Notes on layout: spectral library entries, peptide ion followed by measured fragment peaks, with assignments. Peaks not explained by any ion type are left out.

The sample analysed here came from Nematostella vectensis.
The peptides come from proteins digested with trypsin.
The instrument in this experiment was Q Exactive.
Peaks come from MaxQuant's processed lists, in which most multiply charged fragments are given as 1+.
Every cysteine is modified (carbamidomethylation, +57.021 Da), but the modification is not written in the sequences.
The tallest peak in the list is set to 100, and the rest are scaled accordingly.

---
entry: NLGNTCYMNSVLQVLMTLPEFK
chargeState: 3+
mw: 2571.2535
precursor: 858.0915
mass: [520.276, 978.530, 865.448, 734.409, 1137.438, 200.139, 294.180, 1077.596, 1236.514, 242.151, 228.134, 227.102, 633.360, 374.171, 1205.661, 1367.612, 1318.747, 341.219, 1155.448, 1254.528, 276.171, 213.159, 340.187, 806.313, 937.354, 502.265, 324.101]
intensity: [100, 49, 40, 33, 25, 22, 20, 20, 19, 19, 14, 13, 13, 10, 9, 8, 7, 6, 6, 6, 5, 4, 4, 4, 3, 3, 2]
annotation: ["y4", "y8", "y7", "y6", "b10-H2O", "a2", "y2", "y9", "b11-H2O", "int LQ", "b2", "int PE", "y5", "int PEF", "y10", "b12", "y11", "int VLQ", "b10", "b11", "y2-H2O", "int VL", "int LPE", "b7-NH3", "b8-NH3", "y4-H2O", "int CY"]
Estimated confidence: 99%

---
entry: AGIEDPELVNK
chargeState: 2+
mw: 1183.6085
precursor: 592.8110
mass: [86.097, 699.401, 129.103, 943.470, 261.156, 814.433, 215.139, 242.149, 84.081, 147.113, 143.118, 243.134, 360.224, 171.113, 130.086, 473.305, 244.129, 227.102, 343.198, 340.186, 350.205, 342.129, 102.055, 88.040, 358.161]
intensity: [100, 26, 16, 14, 10, 9, 9, 8, 8, 8, 7, 5, 5, 4, 4, 4, 4, 3, 2, 2, 2, 2, 1, 1, 1]
annotation: ["L/I immonium", "y6", "y1-H2O", "y8", "y2", "y7", "int IE-CO", "b3", "K-NH3 immonium", "y1", "int GI-CO", "int IE", "y3", "int GI", "y1-NH3", "y4", "y2-NH3", "int PE", "y3-NH3", "int PEL", "y6 2+", "int EDP", "E immonium", "D immonium", "int IED"]
Estimated confidence: 99%

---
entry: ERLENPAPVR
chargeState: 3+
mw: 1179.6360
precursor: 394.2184
mass: [86.097, 371.240, 642.320, 175.119, 500.282, 186.123, 274.187, 539.330, 528.278, 84.045, 442.279, 87.056, 141.102, 169.097, 102.055, 354.212, 625.295, 624.309, 353.230, 169.134, 197.128, 321.663, 370.189, 381.224, 112.087]
intensity: [100, 89, 82, 31, 29, 18, 17, 14, 9, 8, 8, 7, 7, 6, 6, 5, 5, 5, 4, 4, 3, 3, 3, 3, 3]
annotation: ["L/I immonium", "y3", "b5", "y1", "a4", "y3 2+", "y2", "y5", "b4", "E-H2O immonium", "y4", "N immonium", "int PA-CO", "int PA", "a1", "y3-NH3", "b5-NH3", "b5-H2O", "y3-H2O", "int PV-CO", "int PV", "b5 2+", "b6 2+", "b3-H2O", "R-NH3 immonium"]
Estimated confidence: 99%

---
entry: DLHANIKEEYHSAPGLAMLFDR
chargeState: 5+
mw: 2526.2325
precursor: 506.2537
mass: [437.214, 1662.783, 550.300, 1508.710, 1747.875, 1775.867, 175.119, 1490.699, 681.340, 1846.901, 598.298, 366.178, 554.937, 664.337, 1437.677, 1419.669, 290.146, 201.123, 420.188, 752.374, 675.825, 175.091, 275.652, 1644.780, 1757.855, 273.119, 203.085, 268.165, 226.118, 1828.901]
intensity: [100, 99, 79, 61, 50, 48, 39, 38, 37, 34, 22, 16, 13, 13, 11, 11, 10, 10, 8, 7, 7, 7, 7, 6, 6, 5, 5, 4, 3, 3]
annotation: ["b4", "b15", "y4", "b13", "a16", "b16", "y1", "b13-H2O", "y5", "b17", "b10-H2O 2+", "b3", "b15 3+", "b6", "b12", "b12-H2O", "y2", "a2", "y3-NH3", "y6", "b11 2+", "int AM-CO", "y4 2+", "b15-H2O", "b16-H2O", "y2-NH3", "int AM", "int PGL", "int APG", "b17-H2O"]
Estimated confidence: 99%